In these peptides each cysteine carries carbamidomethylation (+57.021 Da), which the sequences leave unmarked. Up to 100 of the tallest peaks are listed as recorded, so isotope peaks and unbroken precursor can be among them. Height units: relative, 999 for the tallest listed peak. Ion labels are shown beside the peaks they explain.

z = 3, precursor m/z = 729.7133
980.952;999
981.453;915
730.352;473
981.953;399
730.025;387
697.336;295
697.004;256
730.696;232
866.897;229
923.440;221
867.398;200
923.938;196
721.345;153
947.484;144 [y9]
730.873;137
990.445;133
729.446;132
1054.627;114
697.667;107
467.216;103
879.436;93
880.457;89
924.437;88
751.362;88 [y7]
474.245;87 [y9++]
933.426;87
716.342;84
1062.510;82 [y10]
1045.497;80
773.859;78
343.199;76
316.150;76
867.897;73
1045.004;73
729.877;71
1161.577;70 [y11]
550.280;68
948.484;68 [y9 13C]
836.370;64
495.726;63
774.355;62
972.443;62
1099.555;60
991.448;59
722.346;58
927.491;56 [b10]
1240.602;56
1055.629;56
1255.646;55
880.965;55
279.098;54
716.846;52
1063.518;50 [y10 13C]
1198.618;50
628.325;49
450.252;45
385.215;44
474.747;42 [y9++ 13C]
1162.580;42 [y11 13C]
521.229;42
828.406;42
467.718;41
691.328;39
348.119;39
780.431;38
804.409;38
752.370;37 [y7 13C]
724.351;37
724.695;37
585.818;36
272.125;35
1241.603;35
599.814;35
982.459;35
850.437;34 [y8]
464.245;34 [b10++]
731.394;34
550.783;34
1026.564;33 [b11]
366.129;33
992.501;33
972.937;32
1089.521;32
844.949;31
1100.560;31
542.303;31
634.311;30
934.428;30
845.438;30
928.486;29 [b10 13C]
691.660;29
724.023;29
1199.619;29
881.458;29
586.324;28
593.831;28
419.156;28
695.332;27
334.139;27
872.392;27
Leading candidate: EKTGGLGANVVVDPVGGDIFDK
ID confidence: 0.90
Mods: none
Molecular formula: C96H155N25O33
Calculated mass: 2186.1219 Da
Intensity explained: 9%
Bond coverage: 6 of 21
Precursor neutral mass: 2186.118 Da
Residues whose order the peaks leave open: E1-V10, G16-K22
Probable second peptide in the scan: VKDLWDRGEVGPDSLCWR (3+), giving 343.199 is b3; 521.229 is y3; 634.311 is y4; 721.345 is y5; 836.370 is y6; 933.426 is y7; 990.445 is y8; 1089.521 is y9; 1099.555 is b9; 1198.618 is b10; 1255.646 is b11

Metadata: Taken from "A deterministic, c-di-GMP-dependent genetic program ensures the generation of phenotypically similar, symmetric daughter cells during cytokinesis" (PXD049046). Source organism: Myxococcus xanthus. Recorded for this sample: material: cells; treatment: biotin 100 µM and cephalexin 35 µg/ml; time: 4 h; medium: 1% CTT liquid medium; extract: streptavidin enrichment of biotinylated proteins, on-bead tryptic digest. Protease: trypsin. Mass spectrometer: Orbitrap Exploris 480. Fragmentation method: HCD.